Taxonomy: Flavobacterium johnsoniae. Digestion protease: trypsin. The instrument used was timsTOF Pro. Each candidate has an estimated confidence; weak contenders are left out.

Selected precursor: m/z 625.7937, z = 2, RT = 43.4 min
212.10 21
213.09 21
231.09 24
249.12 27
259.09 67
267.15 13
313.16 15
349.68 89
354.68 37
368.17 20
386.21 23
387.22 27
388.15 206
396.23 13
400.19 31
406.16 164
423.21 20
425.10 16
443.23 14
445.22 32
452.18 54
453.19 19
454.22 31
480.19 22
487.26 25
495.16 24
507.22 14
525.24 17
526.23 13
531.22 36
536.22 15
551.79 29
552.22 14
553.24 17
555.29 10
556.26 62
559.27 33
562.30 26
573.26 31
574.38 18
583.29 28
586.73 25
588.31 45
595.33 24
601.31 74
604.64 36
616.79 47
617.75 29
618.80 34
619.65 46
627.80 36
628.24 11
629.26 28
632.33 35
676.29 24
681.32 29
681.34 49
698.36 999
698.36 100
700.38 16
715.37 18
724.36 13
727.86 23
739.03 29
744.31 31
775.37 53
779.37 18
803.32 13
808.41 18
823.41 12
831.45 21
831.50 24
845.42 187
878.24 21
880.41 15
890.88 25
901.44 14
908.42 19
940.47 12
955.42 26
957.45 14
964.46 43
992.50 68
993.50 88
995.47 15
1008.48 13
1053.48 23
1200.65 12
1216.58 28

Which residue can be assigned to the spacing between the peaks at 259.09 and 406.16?
The separation is 147.07, consistent with phenylalanine (F) at residue mass 147.07.

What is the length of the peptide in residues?
10 residues.

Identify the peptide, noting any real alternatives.
EEFFPNTPNR (confident)

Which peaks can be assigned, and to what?
487.26 y4; 601.31 y5 +N; 698.36 y6 +P; 349.68 y6 2+; 845.42 y7 +F; 423.21 y7 2+; 992.50 y8 +F; 259.09 b2 +EE; 406.16 b3 +F; 553.24 b4 +F; 583.29 y5-H2O; 681.34 y6-NH3; 388.15 b3-H2O; 231.09 a2; 616.79 p-H2O 2+; 212.10 PN internal

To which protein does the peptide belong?
NADH-quinone oxidoreductase subunit H (nuoH, A5FKK0), residues 66 to 75.

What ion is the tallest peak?
Assignment for m/z 698.36: y6, i.e. the last 6 residues (PNTPNR), charge 1+.

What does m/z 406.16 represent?
What appears at m/z 406.16 is b3, namely the first 3 residues (EEF), charge 1+.